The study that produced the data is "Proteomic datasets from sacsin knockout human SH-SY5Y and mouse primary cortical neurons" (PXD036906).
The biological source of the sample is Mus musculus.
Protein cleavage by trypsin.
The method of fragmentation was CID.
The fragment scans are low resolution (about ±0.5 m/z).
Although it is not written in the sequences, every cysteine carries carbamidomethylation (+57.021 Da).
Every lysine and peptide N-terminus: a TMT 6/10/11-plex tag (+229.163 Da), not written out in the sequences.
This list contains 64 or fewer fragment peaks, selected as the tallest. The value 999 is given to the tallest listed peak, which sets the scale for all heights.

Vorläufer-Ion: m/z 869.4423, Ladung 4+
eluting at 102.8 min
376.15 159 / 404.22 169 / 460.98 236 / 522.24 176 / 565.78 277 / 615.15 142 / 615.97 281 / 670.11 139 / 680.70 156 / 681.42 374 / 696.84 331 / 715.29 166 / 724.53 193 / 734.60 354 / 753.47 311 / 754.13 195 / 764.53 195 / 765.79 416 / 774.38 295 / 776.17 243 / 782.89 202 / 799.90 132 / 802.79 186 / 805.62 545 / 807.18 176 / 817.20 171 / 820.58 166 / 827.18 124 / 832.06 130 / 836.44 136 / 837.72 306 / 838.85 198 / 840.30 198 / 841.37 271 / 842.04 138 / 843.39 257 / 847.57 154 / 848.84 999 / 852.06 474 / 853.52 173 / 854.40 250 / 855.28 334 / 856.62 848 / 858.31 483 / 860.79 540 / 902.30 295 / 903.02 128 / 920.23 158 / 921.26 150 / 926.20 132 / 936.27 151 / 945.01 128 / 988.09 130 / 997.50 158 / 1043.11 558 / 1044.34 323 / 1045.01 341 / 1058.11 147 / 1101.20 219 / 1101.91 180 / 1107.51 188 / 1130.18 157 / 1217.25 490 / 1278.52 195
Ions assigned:
- 1043.11: y(8)
- 1045.01: b(17)^2 or y(28)^3
- 902.30: b(14)^2
- 565.78: y(9)^2 or b(8)^2
- 460.98: b(6)^2
- 1101.20: b(18)^2
- 1278.52: y(23)^2
- 724.53: b(11)^2
- 522.24: y(8)^2
- 404.22: b(5)^2
- 1058.11: y(19)^2
Ranking:
- LHDLVLPLVMSVQQGEVLGSSPYNSSCCR, 0.99
Chemical formula: C146[13C]4H245N40[15N]O47S3; Monoisotopic mass: 3473.7308 Da; Intensity explained: 17%; Bonds covered: 7 of 28; From protein: Proline-, glutamic acid- and leucine-rich protein 1 (Pelp1, Q9DBD5); Position in protein: 549-577; Organism: Mus musculus; Neutral mass: 3473.740 Da; Order not shown by the fragments: L1-V5, P7-M10, V12-Q14, G15-L18, G19-S21, P22-R29